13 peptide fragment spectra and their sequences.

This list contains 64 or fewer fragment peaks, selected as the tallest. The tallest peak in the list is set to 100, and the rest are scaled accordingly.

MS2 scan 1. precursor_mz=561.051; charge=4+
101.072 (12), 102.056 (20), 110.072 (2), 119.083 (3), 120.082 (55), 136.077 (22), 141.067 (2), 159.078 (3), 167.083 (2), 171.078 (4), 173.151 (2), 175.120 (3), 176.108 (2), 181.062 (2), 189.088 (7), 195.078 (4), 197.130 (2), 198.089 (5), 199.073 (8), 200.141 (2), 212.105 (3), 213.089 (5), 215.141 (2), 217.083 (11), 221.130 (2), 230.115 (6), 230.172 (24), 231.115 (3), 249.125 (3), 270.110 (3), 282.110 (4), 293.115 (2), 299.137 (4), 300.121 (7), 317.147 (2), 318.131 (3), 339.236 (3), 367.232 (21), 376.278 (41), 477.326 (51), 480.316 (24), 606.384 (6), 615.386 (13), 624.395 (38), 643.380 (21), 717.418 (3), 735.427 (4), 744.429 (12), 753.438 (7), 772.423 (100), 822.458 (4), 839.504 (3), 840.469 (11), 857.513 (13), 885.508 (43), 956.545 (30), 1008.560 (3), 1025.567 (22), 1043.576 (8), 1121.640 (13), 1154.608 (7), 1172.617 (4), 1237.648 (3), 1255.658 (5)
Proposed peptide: [TMT6plex]-HLYEIASETQSEFTK[TMT6plex]
Estimated confidence: 99%
Protein's organism: Cupriavidus necator
Fragment ions: 772.423 = b4; 120.082 = imm. F; 477.326 = y2; 885.508 = b5; 376.278 = y1; 624.395 = y3; 956.545 = b6; 230.172 = intact tag; 480.316 = b2; 136.077 = imm. Y; 1025.567 = b7-H2O; 367.232 = b1; 643.380 = b3; 102.056 = imm. E; 615.386 = a3; 857.513 = a5; 101.072 = imm. Q; 744.429 = a4; 840.469 = y5; 217.083 = int. SE; 1043.576 = b7; 199.073 = int. SE-H2O; 753.438 = y4; 189.088 = int. SE-CO; 1154.608 = b8-H2O; 300.121 = int. SET-H2O; 606.384 = y3-H2O; 230.115 = int. TQ; 1255.658 = b9-H2O; 735.427 = y4-H2O; 299.137 = int. TQS-H2O; 1172.617 = b8; 822.458 = y5-H2O; 318.131 = int. SET; 339.236 = a1; 159.078 = int. AS; 212.105 = int. TQ-H2O; 249.125 = int. FT; 231.115 = int. FT-H2O; 221.130 = int. FT-CO; 293.115 = int. YE; 317.147 = int. TQS; 141.067 = int. AS-H2O; 110.072 = imm. H

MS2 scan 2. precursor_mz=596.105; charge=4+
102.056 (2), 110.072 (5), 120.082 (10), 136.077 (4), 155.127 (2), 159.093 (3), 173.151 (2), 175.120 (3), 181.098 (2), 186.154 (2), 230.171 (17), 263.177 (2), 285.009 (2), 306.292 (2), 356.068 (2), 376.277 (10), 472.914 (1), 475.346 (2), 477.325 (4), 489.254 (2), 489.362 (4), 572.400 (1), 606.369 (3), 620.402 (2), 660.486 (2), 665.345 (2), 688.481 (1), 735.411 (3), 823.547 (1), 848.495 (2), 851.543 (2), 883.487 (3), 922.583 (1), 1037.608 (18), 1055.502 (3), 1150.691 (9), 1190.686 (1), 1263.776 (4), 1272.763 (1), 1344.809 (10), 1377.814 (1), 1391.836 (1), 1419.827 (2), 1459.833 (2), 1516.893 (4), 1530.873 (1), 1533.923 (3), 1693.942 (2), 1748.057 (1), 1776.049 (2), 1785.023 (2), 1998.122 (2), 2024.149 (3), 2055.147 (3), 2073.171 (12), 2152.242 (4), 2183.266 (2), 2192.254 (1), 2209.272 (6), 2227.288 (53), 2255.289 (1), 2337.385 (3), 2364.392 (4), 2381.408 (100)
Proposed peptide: [TMT6plex]-TK[TMT6plex]YADLINRIEETK[TMT6plex]
Estimated confidence: 99%
Protein's organism: Cupriavidus necator
Fragment ions: 2381.408 = precursor; 1037.608 = b5; 230.171 = intact tag; 376.277 = y1; 1344.809 = y9; 1150.691 = b6; 136.077 = imm. Y; 477.325 = y2; 1263.776 = b7; 1516.893 = b9-NH3; 735.411 = y4; 1533.923 = b9; 606.369 = y3; 848.495 = y5; 1776.049 = b11; 102.056 = imm. E; 1693.942 = y12; 851.543 = b3; 1459.833 = y10; 660.486 = a2; 823.547 = a3; 1377.814 = b8; 922.583 = b4; 688.481 = b2; 1530.873 = y11; 1748.057 = a11

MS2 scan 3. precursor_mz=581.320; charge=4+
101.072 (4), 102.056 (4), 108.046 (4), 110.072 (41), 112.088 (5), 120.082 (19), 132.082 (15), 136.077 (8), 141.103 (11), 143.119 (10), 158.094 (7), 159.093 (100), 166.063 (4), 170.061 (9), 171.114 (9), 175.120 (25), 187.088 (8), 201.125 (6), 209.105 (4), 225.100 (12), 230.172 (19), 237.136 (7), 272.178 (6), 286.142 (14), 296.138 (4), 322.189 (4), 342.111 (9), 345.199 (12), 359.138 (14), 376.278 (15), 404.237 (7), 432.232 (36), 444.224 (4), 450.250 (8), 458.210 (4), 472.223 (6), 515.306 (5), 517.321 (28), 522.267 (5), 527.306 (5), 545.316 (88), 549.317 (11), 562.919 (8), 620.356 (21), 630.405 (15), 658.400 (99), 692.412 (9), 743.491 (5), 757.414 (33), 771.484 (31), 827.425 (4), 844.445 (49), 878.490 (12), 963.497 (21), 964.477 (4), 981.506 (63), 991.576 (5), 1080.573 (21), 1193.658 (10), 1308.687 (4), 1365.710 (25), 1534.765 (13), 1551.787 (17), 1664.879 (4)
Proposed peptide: [TMT6plex]-DSLLLWGDIVHSHAVQFR
Estimated confidence: 99%
Protein's organism: Cupriavidus necator
Fragment ions: 159.093 = imm. W; 658.400 = b4; 545.316 = b3; 981.506 = y8; 844.445 = y7; 110.072 = imm. H; 432.232 = b2; 757.414 = y6; 771.484 = b5; 517.321 = a3; 1365.710 = y12; 175.120 = y1; 1080.573 = y9; 620.356 = y5; 963.497 = y8-H2O; 230.172 = intact tag; 120.082 = imm. F; 1551.787 = y13; 630.405 = a4; 286.142 = int. GDI; 359.138 = int. WGD; 1534.765 = y13-NH3; 225.100 = int. HS; 345.199 = b1; 549.317 = y4; 143.119 = int. AV-CO; 1193.658 = y10; 171.114 = int. AV; 450.250 = y3; 404.237 = a2; 158.094 = y1-NH3; 237.136 = int. VH; 472.223 = int. LWGD; 201.125 = int. SL; 527.306 = b3-H2O; 112.088 = imm. R-NH3; 743.491 = a5; 964.477 = y8-NH3; 827.425 = y7-NH3; 322.189 = y2; 209.105 = int. HA; 1308.687 = y11; 101.072 = imm. Q; 296.138 = int. SHA; 1664.879 = y14

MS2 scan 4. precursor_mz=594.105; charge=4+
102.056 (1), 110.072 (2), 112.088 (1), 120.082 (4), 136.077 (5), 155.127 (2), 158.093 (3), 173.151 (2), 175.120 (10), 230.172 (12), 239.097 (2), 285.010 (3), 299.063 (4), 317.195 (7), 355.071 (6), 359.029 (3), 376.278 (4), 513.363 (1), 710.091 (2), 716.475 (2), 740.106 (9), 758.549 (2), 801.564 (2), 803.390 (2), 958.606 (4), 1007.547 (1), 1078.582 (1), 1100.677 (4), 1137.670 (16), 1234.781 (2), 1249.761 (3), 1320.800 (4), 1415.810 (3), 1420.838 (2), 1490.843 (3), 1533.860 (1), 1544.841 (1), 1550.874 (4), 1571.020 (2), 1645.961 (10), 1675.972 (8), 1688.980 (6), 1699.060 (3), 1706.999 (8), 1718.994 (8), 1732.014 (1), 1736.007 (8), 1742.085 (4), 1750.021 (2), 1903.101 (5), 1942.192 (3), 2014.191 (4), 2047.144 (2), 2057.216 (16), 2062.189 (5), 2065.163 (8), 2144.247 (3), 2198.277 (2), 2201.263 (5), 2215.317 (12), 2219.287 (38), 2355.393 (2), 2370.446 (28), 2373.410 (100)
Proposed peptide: [TMT6plex]-EK[TMT6plex]IEAAIK[TMT6plex]ELEDAAR
Estimated confidence: 90%
Protein's organism: Cupriavidus necator
Fragment ions: 2373.410 = precursor; 2057.216 = b12; 230.172 = intact tag; 175.120 = y1; 317.195 = y3; 1100.677 = b6; 958.606 = b4; 1415.810 = y11; 1942.192 = b11; 158.093 = y1-NH3; 801.564 = a3; 1571.020 = b8; 716.475 = b2; 803.390 = y7; 710.091 = b13^3+; 102.056 = imm. E; 112.088 = imm. R-NH3

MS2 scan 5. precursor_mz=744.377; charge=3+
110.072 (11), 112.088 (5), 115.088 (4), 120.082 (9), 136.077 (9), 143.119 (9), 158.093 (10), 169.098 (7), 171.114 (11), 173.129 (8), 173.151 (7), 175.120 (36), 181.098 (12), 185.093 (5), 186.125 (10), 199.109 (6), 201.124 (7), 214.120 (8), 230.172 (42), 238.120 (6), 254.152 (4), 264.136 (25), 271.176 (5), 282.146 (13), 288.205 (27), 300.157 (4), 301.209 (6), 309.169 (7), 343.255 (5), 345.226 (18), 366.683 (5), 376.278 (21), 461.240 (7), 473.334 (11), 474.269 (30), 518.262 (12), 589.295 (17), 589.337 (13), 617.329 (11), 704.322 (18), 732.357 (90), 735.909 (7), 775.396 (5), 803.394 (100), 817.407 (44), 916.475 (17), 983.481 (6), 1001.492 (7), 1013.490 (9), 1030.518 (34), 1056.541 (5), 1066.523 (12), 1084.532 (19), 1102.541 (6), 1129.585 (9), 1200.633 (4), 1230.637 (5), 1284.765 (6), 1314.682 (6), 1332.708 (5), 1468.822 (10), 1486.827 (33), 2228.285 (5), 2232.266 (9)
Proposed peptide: [TMT6plex]-AC[Carbamidomethyl]GVDAPTTVNVLDDEGIR
Estimated confidence: 99%
Fragment ions: 803.394 = b6; 732.357 = b5; 817.407 = y7; 230.172 = intact tag; 175.120 = y1; 1030.518 = y9; 474.269 = y4; 288.205 = y2; 1084.532 = b9-H2O; 704.322 = y6; 345.226 = y3; 589.295 = y5; 916.475 = y8; 282.146 = int. PTT-H2O; 589.337 = a4; 181.098 = int. PT-H2O; 518.262 = b3; 617.329 = b4; 171.114 = int. GI; 158.093 = y1-NH3; 186.125 = int. VN-CO; 1129.585 = y10; 1013.490 = y9-NH3; 143.119 = int. GI-CO; 214.120 = int. VN; 173.129 = int. TV-CO; 169.098 = int. AP; 461.240 = b2; 201.124 = int. TV; 1001.492 = b8; 199.109 = int. PT; 301.209 = b1; 983.481 = b8-H2O; 1102.541 = b9; 271.176 = y2-NH3; 1230.637 = y11; 775.396 = a6; 112.088 = imm. R-NH3; 300.157 = int. PTT

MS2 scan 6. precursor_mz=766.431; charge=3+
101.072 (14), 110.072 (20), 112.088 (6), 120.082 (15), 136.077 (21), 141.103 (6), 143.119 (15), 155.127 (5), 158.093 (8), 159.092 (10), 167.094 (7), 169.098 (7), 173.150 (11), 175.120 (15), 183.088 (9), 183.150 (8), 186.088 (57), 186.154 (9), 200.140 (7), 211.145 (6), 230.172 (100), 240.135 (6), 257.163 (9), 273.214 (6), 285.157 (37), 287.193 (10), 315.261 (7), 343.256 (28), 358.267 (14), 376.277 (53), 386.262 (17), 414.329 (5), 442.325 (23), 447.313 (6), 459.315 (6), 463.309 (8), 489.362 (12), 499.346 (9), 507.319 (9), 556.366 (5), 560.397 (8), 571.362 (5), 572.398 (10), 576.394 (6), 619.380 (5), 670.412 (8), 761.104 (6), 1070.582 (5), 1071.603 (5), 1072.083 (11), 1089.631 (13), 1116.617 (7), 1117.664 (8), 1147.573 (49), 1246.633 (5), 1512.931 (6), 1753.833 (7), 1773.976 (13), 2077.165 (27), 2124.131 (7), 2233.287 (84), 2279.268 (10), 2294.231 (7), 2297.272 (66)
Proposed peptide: [TMT6plex]-GVIGNIAFDEK[TMT6plex]GDM[Oxidation]K[TMT6plex]
Estimated confidence: 90%
Protein's organism: Cupriavidus necator
Fragment ions: 230.172 = intact tag; 376.277 = y1; 386.262 = b2; 120.082 = imm. F; 358.267 = a2; 287.193 = b1; 499.346 = b3; 670.412 = b5; 1117.664 = y6-CH4SO; 459.315 = y2-CH4SO; 556.366 = b4

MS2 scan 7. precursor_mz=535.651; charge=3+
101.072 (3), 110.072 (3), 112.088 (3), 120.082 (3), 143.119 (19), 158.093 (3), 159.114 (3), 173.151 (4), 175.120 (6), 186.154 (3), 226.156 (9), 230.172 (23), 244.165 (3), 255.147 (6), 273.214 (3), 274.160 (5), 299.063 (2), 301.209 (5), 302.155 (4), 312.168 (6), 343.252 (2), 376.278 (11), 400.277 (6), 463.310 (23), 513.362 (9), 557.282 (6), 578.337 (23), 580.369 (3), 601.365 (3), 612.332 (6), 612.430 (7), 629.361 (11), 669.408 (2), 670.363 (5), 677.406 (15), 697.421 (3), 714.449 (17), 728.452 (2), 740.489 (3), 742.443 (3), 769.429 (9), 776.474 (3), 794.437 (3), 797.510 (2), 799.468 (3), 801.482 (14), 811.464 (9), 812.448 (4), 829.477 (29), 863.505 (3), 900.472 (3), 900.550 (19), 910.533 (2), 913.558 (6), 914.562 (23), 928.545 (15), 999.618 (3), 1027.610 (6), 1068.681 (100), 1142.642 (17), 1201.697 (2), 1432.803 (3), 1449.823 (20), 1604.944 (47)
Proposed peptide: [TMT6plex]-RENISVVDSK[TMT6plex]
Estimated confidence: 99%
Protein's organism: Cupriavidus necator
Fragment ions: 1604.944 = precursor; 829.477 = b5; 463.310 = y2; 230.172 = intact tag; 578.337 = y3; 900.550 = a6; 1142.642 = b8; 714.449 = a4; 928.545 = b6; 677.406 = y4; 801.482 = a5; 376.278 = y1; 629.361 = b3; 811.464 = b5-H2O; 612.332 = b3-NH3; 1027.610 = b7; 812.448 = b5-NH3; 601.365 = a3; 112.088 = imm. R-NH3; 863.505 = y6; 742.443 = b4; 999.618 = a7; 776.474 = y5; 910.533 = b6-H2O

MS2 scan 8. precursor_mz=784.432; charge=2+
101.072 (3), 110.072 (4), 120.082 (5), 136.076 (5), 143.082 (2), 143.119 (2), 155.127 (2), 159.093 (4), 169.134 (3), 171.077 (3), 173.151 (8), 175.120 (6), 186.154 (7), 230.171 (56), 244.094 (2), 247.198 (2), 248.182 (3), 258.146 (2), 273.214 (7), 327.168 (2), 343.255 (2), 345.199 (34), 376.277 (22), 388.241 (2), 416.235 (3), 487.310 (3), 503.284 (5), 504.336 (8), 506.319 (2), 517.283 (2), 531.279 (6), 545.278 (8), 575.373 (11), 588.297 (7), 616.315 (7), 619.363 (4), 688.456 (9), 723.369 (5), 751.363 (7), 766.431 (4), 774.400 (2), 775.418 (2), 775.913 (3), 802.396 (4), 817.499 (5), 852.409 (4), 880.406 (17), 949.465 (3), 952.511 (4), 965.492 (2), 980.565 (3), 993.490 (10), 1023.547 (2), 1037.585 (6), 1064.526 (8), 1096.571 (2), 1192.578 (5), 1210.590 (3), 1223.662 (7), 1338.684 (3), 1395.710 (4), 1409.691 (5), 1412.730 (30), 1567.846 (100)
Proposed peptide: [TMT6plex]-DWGYELAQK[TMT6plex]
Estimated confidence: 99%
Protein's organism: Cupriavidus necator
Fragment ions: 1567.846 = precursor; 230.171 = intact tag; 345.199 = b1; 376.277 = y1; 880.406 = b5; 575.373 = y3; 993.490 = b6; 688.456 = y4; 504.336 = y2; 1064.526 = b7; 1223.662 = y8; 751.363 = b4; 588.297 = b3; 1037.585 = y7; 531.279 = b2; 136.076 = imm. Y; 723.369 = a4; 503.284 = a2; 1192.578 = b8; 817.499 = y5; 159.093 = imm. W; 852.409 = a5; 101.072 = imm. Q; 775.913 = precursor-NH3^2+; 980.565 = y6; 487.310 = y2-NH3; 965.492 = a6

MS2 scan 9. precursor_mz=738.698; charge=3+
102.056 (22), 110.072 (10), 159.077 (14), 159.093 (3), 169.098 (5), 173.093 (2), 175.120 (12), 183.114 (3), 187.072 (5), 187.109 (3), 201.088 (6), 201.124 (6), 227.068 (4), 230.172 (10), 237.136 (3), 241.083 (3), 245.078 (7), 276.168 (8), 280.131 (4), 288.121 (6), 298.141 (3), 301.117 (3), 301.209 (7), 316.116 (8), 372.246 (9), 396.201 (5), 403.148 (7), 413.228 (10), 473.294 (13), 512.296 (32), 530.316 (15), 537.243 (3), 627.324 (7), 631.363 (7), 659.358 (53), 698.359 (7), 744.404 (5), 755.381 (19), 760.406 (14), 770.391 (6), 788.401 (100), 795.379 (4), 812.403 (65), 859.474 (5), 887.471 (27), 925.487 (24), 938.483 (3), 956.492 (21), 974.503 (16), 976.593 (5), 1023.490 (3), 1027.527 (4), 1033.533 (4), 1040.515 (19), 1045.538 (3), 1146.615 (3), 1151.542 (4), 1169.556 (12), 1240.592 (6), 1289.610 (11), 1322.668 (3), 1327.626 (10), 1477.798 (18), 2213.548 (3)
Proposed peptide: [TMT6plex]-AATGEEVSAEDLGGADVHTR
Estimated confidence: 99%
Fragment ions: 788.401 = b6; 812.403 = y8; 659.358 = b5; 512.296 = y4; 887.471 = b7; 925.487 = y9; 102.056 = imm. E; 956.492 = b8-H2O; 755.381 = y7; 1040.515 = y10; 974.503 = b8; 530.316 = b4; 760.406 = a6; 159.077 = int. TG; 473.294 = b3; 175.120 = y1; 1169.556 = y11; 1289.610 = b11; 110.072 = imm. H; 1327.626 = y13; 230.172 = intact tag; 413.228 = y3; 372.246 = b2; 316.116 = int. GEE; 276.168 = y2; 631.363 = a5; 301.209 = b1; 403.148 = int. SAED; 627.324 = y5; 245.078 = int. ED; 698.359 = y6; 1240.592 = y12; 770.391 = b6-H2O; 201.088 = int. AE; 288.121 = int. TGE; 169.098 = int. VS-H2O; 187.072 = int. GE; 396.201 = y3-NH3; 859.474 = a7; 795.379 = y8-NH3; 1027.527 = b9-H2O; 227.068 = int. ED-H2O; 1151.542 = y11-H2O; 1023.490 = y10-NH3; 301.117 = int. GGAD; 187.109 = int. VS; 237.136 = int. VH; 1045.538 = b9; 173.093 = int. AT

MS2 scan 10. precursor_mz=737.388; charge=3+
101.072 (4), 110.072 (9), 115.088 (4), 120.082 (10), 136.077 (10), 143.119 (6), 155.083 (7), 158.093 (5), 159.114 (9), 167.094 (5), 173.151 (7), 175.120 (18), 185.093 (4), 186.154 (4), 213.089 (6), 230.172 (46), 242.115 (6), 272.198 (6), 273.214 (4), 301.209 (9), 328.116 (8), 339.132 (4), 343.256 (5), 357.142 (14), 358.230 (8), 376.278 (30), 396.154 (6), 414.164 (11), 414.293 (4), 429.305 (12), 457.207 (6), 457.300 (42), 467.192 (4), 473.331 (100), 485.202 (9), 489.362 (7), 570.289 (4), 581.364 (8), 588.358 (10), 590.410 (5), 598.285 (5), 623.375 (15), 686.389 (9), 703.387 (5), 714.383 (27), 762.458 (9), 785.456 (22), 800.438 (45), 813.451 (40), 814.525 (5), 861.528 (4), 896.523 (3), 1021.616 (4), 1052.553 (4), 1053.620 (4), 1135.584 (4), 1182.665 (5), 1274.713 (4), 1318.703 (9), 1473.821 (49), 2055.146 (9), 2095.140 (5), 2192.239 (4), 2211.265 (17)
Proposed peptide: [TMT6plex]-AGVPC[Carbamidomethyl]VPGSDGALPDDPK[TMT6plex]
Estimated confidence: 99%
Protein's organism: Cupriavidus necator
Fragment ions: 473.331 = y2; 230.172 = intact tag; 800.438 = y5; 457.300 = b3; 813.451 = b6; 376.278 = y1; 714.383 = b5; 785.456 = a6; 357.142 = int. PGSD; 429.305 = a3; 414.164 = int. PGSDG; 588.358 = y3; 485.202 = int. PGSDGA; 686.389 = a5; 301.209 = b1; 358.230 = b2; 328.116 = int. PDD; 155.083 = int. PG; 213.089 = int. PD; 242.115 = int. PGS; 703.387 = y4; 273.214 = a1; 185.093 = int. PD-CO

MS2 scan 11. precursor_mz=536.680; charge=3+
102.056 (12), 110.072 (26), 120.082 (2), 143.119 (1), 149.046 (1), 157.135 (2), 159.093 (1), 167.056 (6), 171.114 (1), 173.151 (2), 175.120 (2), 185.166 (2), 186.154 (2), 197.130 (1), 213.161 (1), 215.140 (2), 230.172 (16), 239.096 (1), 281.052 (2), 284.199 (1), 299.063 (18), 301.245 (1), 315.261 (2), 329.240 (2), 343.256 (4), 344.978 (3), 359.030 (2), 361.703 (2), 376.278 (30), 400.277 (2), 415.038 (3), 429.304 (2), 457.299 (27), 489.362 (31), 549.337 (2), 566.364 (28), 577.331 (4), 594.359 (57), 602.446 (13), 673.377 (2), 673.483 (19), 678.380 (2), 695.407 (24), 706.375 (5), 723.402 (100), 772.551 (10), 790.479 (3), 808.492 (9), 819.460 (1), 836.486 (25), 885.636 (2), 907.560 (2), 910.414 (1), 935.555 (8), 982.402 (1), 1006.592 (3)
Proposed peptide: [TMT6plex]-LNHEIVAILK[TMT6plex]
Estimated confidence: 99%
Protein's organism: Cupriavidus necator
Fragment ions: 723.402 = b4; 594.359 = b3; 489.362 = y2; 376.278 = y1; 566.364 = a3; 457.299 = b2; 110.072 = imm. H; 836.486 = b5; 695.407 = a4; 673.483 = y4; 230.172 = intact tag; 602.446 = y3; 102.056 = imm. E; 772.551 = y5; 808.492 = a5; 935.555 = b6; 706.375 = b4-NH3; 343.256 = b1; 577.331 = b3-NH3; 1006.592 = b7; 885.636 = y6; 907.560 = a6; 429.304 = a2; 185.166 = int. IV-CO; 315.261 = a1; 284.199 = int. IVA; 213.161 = int. IV; 171.114 = int. VA; 819.460 = b5-NH3; 143.119 = int. VA-CO

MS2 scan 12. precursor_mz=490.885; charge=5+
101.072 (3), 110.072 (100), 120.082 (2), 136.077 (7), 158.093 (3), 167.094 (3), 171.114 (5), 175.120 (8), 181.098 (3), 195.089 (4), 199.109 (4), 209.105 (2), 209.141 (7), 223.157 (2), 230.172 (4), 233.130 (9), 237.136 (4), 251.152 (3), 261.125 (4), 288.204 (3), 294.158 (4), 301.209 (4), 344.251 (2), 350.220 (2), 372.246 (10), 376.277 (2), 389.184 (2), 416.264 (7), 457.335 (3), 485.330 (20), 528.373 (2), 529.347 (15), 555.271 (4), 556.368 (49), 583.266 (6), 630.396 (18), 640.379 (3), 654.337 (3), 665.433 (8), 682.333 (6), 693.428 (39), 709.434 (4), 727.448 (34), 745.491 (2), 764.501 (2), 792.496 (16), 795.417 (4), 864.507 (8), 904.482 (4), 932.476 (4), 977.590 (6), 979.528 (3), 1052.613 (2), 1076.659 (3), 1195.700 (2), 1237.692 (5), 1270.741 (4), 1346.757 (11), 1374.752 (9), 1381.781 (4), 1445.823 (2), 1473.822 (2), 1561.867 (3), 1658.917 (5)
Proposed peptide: [TMT6plex]-AALAHVPYQGHVLHPTIQLR
Estimated confidence: 99%
Protein's organism: Cupriavidus necator
Fragment ions: 110.072 = imm. H; 556.368 = b4; 693.428 = b5; 727.448 = y6; 485.330 = b3; 630.396 = y5; 792.496 = b6; 529.347 = y4; 1346.757 = a11; 372.246 = b2; 233.130 = int. PY-CO; 1374.752 = b11; 665.433 = a5; 864.507 = y7; 175.120 = y1; 209.141 = int. HV-CO; 416.264 = y3; 136.077 = imm. Y; 583.266 = int. PYQGH; 977.590 = y8; 682.333 = int. PYQGHV; 1658.917 = y14; 1237.692 = b10; 171.114 = int. PT-CO; 1270.741 = y11; 1381.781 = y12-NH3; 230.172 = intact tag; 709.434 = y6-H2O; 237.136 = int. HV; 195.089 = int. GH; 294.158 = int. GHV; 301.209 = b1; 199.109 = int. PT; 261.125 = int. PY; 101.072 = imm. Q; 181.098 = int. PT-H2O; 1561.867 = y13; 457.335 = a3; 1076.659 = y9; 158.093 = y1-NH3; 167.094 = int. GH-CO; 288.204 = y2; 251.152 = int. LH; 389.184 = int. PYQ; 1473.822 = b12; 764.501 = a6; 1052.613 = b8; 350.220 = int. HVL; 1195.700 = y10-H2O; 344.251 = a2; 528.373 = a4; 1445.823 = a12; 223.157 = int. LH-CO; 209.105 = int. AH

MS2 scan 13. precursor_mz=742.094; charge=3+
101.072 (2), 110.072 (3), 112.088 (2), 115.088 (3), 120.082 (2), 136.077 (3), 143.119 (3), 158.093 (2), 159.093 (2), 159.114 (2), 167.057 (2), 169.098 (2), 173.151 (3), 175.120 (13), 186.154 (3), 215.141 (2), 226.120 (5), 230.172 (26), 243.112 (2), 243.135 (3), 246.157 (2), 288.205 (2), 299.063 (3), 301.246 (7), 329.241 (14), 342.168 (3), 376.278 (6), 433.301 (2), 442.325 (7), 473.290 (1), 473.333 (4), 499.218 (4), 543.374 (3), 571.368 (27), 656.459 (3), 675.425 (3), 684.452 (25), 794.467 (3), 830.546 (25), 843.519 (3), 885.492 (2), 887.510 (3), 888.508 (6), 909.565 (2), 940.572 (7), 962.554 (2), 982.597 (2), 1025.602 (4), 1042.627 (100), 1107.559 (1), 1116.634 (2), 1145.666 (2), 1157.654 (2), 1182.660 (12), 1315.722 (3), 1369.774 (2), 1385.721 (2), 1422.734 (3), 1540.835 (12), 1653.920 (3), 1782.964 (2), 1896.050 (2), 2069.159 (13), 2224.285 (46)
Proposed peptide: [TMT6plex]-VIELPQSADPDK[TMT6plex]VQAR
Estimated confidence: 99%
Protein's organism: Cupriavidus necator
Fragment ions: 1042.627 = y7; 2224.285 = precursor; 571.368 = b3; 230.172 = intact tag; 684.452 = b4; 830.546 = y5; 329.241 = b1; 175.120 = y1; 1182.660 = b9; 1540.835 = y12; 301.246 = a1; 442.325 = b2; 226.120 = int. PQ; 499.218 = int. PQSAD; 1315.722 = y10; 243.135 = int. IE; 656.459 = a4; 543.374 = a3; 1653.920 = y13; 1157.654 = y8; 158.093 = y1-NH3; 1896.050 = y15; 246.157 = y2; 112.088 = imm. R-NH3; 215.141 = int. IE-CO; 101.072 = imm. Q; 1782.964 = y14; 909.565 = b6; 473.290 = y4

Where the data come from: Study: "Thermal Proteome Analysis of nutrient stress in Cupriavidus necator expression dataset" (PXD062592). The sample originates from Cupriavidus necator H16. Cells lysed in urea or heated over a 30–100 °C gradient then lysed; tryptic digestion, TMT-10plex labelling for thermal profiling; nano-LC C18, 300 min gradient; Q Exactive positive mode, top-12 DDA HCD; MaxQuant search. Digestion protease: trypsin. Instrument = Q Exactive. Note that fragments of known charge are reported as if singly charged.